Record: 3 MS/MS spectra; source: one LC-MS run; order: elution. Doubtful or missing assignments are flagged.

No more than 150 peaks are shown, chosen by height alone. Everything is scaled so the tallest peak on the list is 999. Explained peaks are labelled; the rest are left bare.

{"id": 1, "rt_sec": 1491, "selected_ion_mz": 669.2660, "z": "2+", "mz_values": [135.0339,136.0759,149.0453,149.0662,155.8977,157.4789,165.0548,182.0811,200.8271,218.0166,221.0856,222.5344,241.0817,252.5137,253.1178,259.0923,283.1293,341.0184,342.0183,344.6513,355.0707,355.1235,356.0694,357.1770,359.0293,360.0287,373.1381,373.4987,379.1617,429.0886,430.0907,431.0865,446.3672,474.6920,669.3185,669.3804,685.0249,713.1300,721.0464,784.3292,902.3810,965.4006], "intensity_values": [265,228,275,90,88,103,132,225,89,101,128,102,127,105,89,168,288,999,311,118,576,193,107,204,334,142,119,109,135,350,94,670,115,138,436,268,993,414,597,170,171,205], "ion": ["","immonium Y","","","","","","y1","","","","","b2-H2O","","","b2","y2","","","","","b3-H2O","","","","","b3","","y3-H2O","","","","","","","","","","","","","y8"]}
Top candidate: EENPNNNENTY
Assignment confidence: 90%
Explained intensity: 16%
Backbone bonds with an ion: 4 of 10
Order taken from the database: P4-N9

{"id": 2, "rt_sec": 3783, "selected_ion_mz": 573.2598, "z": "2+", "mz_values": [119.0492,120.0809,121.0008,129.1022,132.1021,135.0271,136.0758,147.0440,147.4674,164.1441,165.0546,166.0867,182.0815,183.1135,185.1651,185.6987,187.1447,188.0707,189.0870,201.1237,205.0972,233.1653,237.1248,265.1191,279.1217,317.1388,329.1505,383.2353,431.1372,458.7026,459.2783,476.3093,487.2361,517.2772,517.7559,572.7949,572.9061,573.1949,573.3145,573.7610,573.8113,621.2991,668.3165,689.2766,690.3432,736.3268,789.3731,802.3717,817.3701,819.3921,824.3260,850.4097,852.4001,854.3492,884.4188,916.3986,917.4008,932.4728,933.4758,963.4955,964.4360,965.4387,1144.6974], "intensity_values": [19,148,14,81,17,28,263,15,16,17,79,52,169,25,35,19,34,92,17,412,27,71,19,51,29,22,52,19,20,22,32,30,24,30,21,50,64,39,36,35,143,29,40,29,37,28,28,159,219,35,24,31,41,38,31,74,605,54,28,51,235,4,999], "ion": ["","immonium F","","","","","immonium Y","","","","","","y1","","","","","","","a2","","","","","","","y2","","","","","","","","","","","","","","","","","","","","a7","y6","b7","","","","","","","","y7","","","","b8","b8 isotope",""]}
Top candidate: DIDTRSEFY
Assignment confidence: 85%
Explained intensity: 44%
Backbone bonds with an ion: 4 of 8
Order taken from the database: D1-I2, T4-E7

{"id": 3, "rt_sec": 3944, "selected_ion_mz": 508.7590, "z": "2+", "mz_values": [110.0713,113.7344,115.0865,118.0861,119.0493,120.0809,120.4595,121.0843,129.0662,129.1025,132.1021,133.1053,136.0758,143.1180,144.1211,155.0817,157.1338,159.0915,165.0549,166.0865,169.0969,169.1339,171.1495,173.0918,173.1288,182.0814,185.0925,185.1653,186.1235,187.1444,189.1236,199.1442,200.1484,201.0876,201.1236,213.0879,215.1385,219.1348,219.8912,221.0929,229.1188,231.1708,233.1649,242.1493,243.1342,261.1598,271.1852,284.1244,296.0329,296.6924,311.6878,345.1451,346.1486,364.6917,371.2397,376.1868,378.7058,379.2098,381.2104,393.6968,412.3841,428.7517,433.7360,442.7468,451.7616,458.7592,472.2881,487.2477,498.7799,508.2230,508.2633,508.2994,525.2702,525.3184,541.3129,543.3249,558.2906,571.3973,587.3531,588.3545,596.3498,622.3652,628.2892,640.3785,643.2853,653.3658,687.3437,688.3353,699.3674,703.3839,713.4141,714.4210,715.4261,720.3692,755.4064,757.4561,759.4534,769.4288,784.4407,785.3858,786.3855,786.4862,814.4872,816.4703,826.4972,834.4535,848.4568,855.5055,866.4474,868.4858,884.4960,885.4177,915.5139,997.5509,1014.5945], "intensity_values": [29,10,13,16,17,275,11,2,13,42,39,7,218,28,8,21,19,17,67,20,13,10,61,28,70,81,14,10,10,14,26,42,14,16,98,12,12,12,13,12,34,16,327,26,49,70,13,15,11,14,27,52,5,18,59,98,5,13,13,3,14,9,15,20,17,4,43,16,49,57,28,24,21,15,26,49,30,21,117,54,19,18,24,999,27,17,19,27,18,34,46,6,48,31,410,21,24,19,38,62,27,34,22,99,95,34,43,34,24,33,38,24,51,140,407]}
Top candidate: unknown

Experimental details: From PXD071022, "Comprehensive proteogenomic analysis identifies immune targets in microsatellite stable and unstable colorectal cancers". Sample from Homo sapiens. Data were acquired on peptides that had not been treated with a protease. Tandem mass spectra were obtained on Orbitrap Ascend.